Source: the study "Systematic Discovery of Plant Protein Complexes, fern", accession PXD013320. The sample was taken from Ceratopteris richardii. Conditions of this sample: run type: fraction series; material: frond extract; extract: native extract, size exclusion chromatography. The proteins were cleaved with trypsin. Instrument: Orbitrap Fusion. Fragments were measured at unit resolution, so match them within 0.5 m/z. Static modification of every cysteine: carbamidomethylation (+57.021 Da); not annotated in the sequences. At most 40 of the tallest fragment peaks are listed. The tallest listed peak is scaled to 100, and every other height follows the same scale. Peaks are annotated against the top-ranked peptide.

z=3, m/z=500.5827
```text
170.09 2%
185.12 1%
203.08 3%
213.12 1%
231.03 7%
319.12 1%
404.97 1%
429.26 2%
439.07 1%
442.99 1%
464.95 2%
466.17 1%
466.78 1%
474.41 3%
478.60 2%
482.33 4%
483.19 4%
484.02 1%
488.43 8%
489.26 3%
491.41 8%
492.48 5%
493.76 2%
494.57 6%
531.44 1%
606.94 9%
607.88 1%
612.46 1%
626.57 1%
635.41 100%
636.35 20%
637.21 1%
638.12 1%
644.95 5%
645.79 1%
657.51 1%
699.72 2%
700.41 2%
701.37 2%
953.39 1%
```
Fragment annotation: 606.94: y11++, 635.41: y12++, 231.03: b2, 700.41: b7, 203.08: a2, 494.57: precursor-H2O+++
Possible sequences:
* TEGPEEGRLPDATK (prob. 99%)
PTMs: none | Elemental formula: C62H102N18O25 | Monoisotopic mass: 1498.7264 Da | Matched intensity: 57% | From protein: L-ascorbate peroxidase (KP509_32G016300, A0A8T2QRY4) | Organism: Ceratopteris richardii | Observed mass: 1498.726 Da | Order not shown by the fragments: T1-E2, P4-G7, R8-K14